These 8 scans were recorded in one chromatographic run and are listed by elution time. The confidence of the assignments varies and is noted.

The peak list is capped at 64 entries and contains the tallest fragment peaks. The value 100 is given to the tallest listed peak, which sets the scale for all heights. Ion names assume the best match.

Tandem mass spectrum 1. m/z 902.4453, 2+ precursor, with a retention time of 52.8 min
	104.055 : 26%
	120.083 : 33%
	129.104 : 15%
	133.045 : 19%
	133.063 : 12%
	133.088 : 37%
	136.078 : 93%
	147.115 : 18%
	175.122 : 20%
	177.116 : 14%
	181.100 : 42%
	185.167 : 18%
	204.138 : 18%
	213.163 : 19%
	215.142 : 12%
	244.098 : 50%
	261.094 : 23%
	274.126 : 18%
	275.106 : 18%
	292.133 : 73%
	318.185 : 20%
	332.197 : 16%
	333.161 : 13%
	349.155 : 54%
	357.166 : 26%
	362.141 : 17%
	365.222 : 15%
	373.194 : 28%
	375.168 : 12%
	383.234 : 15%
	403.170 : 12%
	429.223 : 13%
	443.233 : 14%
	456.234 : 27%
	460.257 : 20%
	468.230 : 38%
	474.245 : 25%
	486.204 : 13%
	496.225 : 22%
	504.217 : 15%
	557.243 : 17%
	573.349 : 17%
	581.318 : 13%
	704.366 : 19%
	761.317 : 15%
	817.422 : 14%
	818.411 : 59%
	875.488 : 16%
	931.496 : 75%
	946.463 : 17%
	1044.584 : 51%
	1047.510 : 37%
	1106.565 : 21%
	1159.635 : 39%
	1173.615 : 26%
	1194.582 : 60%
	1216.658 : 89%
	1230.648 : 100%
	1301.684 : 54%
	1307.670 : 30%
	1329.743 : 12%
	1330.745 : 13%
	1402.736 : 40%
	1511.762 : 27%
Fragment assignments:
- y1 +K, 147.115
- y2 +G, 204.138
- y3 +Q, 332.197
- y4 +Q, 460.257
- y5 +I, 573.349
- y7 +ED, 817.422
- y8 +E, 946.463
- y9 +T, 1047.510
- y10 +F, 1194.582
- y11 +I, 1307.670
- y13 +GF, 1511.762
- b2 +YQ, 292.133
- b3 +G, 349.155
- b4 +F, 496.225
- y1-H2O, 129.104
- y4-NH3, 443.233
- b2-H2O, 274.126
- b2-NH3, 275.106
- a4, 468.230
- internal GFI, 318.185
- internal QGF, 333.161
- imm(F), 120.083
- imm(Y), 136.078
Best candidate: YQGFIFTEEDIQQGK with an M+1 precursor
Est. probability: 99%

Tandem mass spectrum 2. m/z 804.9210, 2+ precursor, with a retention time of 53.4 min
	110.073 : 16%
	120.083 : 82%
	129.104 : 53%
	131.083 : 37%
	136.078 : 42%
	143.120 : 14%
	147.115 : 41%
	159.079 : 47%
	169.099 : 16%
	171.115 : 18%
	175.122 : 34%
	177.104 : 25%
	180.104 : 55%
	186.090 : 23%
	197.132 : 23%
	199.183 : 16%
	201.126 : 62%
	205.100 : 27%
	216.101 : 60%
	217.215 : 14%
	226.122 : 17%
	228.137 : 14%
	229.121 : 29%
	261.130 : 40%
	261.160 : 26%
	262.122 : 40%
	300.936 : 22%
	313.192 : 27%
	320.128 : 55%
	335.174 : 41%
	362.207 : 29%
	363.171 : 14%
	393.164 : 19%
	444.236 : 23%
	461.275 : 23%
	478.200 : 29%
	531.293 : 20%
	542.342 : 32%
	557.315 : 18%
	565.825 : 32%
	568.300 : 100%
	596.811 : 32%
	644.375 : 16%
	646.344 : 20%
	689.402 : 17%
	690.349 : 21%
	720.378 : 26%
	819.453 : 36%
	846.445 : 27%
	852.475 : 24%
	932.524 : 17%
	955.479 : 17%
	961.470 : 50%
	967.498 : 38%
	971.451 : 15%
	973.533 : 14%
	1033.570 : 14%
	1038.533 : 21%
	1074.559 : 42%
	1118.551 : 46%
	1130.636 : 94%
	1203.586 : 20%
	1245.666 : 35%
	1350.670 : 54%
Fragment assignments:
- y1 +K, 147.115
- y2 +N, 261.160
- y3 +T, 362.207
- y4 +V, 461.275
- y6 +C[+57.0215]V, 720.378
- y7 +V, 819.453
- y8 +I, 932.524
- y9 +T, 1033.570
- y10 +P, 1130.636
- y10 2+, 565.825
- y11 +D, 1245.666
- b2 +SA, 159.079
- b3 +G, 216.101
- b4 +F, 363.171
- b5 +D, 478.200
- y1-H2O, 129.104
- y5-H2O, 542.342
- y10-NH3 2+, 557.315
- a2, 131.083
- a4, 335.174
- internal GFD, 320.128
- imm(F), 120.083
Best candidate: SAGFDPTIVC[+57.0215]VVTNK with an M+1 precursor
Est. probability: 99%

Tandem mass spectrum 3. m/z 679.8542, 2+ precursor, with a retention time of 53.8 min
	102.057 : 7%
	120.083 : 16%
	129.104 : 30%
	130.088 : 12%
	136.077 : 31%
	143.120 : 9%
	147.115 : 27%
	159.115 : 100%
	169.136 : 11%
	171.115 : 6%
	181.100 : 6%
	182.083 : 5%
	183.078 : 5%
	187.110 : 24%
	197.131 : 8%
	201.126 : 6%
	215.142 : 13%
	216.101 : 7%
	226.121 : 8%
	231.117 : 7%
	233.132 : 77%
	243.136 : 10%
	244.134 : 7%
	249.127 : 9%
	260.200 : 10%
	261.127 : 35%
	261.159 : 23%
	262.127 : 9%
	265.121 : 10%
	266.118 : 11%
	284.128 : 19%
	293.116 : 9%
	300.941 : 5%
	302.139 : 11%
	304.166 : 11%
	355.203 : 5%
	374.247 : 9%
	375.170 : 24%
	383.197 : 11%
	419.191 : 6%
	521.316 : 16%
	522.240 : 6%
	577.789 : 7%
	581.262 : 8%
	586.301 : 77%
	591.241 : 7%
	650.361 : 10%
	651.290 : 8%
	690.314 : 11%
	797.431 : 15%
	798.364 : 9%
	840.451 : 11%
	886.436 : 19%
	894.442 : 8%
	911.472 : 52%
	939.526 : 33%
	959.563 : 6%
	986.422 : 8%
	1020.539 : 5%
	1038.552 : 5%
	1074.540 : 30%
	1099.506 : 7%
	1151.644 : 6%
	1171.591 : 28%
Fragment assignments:
- y1 +K, 147.115
- y2 +N, 261.159
- y3 +L, 374.247
- y4 +F, 521.316
- y5 +E, 650.361
- y6 +F, 797.431
- y7 +N, 911.472
- y8 +Y, 1074.540
- y9 +P, 1171.591
- y9 2+, 586.301
- b2 +SV, 187.110
- y1-H2O, 129.104
- y1-NH3, 130.088
- y2-NH3, 244.134
- y7-NH3, 894.442
- y9-NH3 2+, 577.789
- a2, 159.115
- internal VP-CO, 169.136
- internal VP, 197.131
- internal PY-CO, 233.132
- internal PY, 261.127
- internal PYN, 375.170
- internal PYNF, 522.240
- internal PYNFE, 651.290
- imm(E), 102.057
- imm(F), 120.083
- imm(Y), 136.077
Best candidate: SVPYNFEFLNK with an M+1 precursor
Est. probability: 99%

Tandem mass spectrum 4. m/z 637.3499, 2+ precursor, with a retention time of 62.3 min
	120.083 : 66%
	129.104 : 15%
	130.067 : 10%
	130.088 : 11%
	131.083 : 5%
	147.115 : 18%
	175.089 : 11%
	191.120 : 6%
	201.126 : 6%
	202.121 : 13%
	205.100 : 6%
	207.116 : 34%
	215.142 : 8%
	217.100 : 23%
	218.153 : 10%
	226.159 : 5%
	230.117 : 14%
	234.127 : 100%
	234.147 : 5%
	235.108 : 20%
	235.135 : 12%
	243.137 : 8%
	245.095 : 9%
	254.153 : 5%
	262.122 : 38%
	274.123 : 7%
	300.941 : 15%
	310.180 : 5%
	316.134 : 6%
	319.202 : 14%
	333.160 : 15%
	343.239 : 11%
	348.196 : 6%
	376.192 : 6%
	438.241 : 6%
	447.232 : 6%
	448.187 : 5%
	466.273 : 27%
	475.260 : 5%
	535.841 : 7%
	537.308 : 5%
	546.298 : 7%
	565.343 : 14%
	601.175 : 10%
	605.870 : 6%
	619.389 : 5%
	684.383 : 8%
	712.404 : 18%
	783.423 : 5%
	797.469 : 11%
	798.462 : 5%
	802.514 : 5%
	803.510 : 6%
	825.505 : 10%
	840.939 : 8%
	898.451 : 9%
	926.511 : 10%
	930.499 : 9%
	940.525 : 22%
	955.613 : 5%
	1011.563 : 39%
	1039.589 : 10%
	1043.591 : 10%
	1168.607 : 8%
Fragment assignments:
- y1 +K, 147.115
- y2 +A, 218.153
- y3 +T, 319.202
- y4 +F, 466.273
- y5 +V, 565.343
- y7 +LF, 825.505
- y8 +D, 940.525
- y9 +A, 1011.563
- b2 +NF, 262.122
- b3 +A, 333.160
- b4 +D, 448.187
- y1-H2O, 129.104
- y1-NH3, 130.088
- y2-NH3, 201.126
- y6-NH3 2+, 348.196
- b2-NH3, 245.095
- b3-NH3, 316.134
- a2, 234.127
- internal DLF, 376.192
- internal FADL, 447.232
- internal DLFV, 475.260
- imm(F), 120.083
Best candidate: NFADLFVFTAK with an M+1 precursor
Est. probability: 90%

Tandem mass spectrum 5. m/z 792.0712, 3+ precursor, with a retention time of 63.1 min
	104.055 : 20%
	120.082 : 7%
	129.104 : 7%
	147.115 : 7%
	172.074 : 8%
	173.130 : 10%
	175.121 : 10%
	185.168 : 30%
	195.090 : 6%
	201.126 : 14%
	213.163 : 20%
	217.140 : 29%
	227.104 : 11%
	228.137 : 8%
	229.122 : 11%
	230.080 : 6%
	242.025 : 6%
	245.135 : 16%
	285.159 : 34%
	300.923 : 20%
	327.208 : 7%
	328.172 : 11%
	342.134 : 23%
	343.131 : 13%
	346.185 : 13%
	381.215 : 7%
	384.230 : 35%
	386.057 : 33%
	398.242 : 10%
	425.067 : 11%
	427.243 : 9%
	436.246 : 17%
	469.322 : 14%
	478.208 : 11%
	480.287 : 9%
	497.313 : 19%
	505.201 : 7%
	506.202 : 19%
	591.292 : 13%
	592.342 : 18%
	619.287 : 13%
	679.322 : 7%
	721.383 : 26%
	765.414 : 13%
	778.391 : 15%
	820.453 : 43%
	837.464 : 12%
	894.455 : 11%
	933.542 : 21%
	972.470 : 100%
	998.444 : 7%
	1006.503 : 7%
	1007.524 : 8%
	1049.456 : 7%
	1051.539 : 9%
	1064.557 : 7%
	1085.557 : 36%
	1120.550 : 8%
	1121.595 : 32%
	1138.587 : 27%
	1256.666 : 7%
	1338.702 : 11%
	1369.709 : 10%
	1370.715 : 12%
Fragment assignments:
- y1 +K, 147.115
- y4 +STT, 436.246
- y6 +GV, 592.342
- y7 +E, 721.383
- y8 +V, 820.453
- y9 +I, 933.542
- y11 +GM, 1121.595
- b2 +GH, 195.090
- b6, 679.322
- b7 +V, 778.391
- b9 +LD, 1006.503
- b10 +N, 1120.550
- y1-H2O, 129.104
- imm(M), 104.055
Best candidate: GHNLQEVLDNMGMIVEGVSTTK with an M+2 precursor
Est. probability: 99%

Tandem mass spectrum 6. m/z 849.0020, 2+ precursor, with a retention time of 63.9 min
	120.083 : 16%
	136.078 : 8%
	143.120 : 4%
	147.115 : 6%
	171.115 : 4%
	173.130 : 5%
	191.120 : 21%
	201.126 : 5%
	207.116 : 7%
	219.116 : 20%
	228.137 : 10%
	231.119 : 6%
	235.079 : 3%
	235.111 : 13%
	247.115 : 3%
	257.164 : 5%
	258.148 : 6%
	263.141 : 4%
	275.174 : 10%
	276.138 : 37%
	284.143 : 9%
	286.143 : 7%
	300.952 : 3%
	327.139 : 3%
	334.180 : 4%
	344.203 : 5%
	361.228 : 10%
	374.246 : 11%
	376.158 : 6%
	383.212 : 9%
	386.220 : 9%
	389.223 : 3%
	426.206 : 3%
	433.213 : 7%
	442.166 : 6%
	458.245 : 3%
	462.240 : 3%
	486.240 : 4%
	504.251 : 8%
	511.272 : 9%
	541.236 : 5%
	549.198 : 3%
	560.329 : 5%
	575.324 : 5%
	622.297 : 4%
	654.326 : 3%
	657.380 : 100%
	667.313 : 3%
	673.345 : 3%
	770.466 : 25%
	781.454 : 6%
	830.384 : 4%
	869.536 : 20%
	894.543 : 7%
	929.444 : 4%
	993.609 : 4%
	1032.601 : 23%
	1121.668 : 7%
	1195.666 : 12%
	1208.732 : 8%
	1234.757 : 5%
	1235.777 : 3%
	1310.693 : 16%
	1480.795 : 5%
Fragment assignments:
- y1 +K, 147.115
- y7, 781.454
- y8 +I, 894.543
- y9 +V, 993.609
- y10 +Q, 1121.668
- y11 +L, 1234.757
- b2 +SF, 235.111
- b3 +V, 334.180
- b4 +Q, 462.240
- b5 +L, 575.324
- a2, 207.116
- imm(F), 120.083
- imm(Y), 136.078
Best candidate: SFVQLQVISAYSLLK with an M+1 precursor
Est. probability: 95%

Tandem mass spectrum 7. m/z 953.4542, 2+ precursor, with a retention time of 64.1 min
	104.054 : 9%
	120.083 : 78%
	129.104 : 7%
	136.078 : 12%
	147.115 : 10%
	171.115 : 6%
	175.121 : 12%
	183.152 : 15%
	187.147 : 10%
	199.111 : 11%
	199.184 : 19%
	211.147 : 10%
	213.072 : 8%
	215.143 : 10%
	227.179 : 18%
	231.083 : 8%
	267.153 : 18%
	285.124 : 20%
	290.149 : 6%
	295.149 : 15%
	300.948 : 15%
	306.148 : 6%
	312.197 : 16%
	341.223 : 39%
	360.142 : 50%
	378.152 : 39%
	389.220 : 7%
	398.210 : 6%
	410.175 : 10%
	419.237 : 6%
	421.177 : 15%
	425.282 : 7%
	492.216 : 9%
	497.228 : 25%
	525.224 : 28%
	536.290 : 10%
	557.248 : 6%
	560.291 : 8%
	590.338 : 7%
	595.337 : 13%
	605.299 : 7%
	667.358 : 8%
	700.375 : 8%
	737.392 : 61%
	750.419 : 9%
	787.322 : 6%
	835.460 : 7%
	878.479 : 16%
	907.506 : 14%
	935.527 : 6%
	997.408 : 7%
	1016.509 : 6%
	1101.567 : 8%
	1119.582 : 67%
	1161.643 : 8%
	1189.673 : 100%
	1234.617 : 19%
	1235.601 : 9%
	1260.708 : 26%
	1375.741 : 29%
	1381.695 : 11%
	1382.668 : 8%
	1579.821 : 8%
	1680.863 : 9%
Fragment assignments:
- y2 +HE, 285.124
- y3 +L, 398.210
- y6 +PLE, 737.392
- y8 +GL, 907.506
- y10 +PD, 1119.582
- y10 2+, 560.291
- y11 +D, 1234.617
- y12 +F, 1381.695
- b2 +M[+15.9949]T[-18.0106], 231.083
- b3 +F, 378.152
- b4 +F, 525.224
- b6 +FD, 787.322
- y10-H2O, 1101.567
- b2-H2O, 213.072
- b3-H2O, 360.142
- a4, 497.228
- internal FFD, 410.175
- internal FFFD, 557.248
- internal PLELH, 590.338
- imm(M), 104.054
- imm(F), 120.083
Best candidate: M[+15.9949]T[-18.0106]FFFDPDGLPLELHE
Est. probability: 90%

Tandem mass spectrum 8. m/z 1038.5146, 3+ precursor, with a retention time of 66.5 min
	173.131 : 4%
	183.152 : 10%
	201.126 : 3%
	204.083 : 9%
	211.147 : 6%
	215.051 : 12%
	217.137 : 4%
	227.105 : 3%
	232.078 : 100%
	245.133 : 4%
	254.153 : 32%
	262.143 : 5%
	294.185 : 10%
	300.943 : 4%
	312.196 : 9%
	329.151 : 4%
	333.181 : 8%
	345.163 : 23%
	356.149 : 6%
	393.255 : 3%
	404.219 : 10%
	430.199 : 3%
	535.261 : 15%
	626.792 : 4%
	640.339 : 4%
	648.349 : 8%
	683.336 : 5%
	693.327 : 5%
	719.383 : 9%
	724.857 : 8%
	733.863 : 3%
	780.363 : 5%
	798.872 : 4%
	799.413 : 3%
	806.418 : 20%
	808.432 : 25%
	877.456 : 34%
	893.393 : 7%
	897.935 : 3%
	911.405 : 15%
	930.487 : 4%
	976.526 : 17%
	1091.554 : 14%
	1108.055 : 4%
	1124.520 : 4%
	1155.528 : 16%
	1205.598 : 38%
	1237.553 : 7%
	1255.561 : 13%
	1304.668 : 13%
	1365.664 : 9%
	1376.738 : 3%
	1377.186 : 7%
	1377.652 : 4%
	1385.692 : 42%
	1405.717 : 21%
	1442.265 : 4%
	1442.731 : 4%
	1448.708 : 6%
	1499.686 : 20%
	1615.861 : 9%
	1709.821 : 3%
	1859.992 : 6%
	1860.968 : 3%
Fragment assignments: none made
Best candidate: no confident match

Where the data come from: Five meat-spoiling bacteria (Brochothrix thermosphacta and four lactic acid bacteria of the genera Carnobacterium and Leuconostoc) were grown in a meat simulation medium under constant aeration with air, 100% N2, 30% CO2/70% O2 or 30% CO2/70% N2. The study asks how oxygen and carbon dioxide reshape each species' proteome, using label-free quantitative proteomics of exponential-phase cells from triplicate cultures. Sample conditions: material: bacterial cells; medium: meat simulation medium; time: exponential growth phase. Proteolysis: trypsin. Instrument: Q Exactive HF-X, HCD.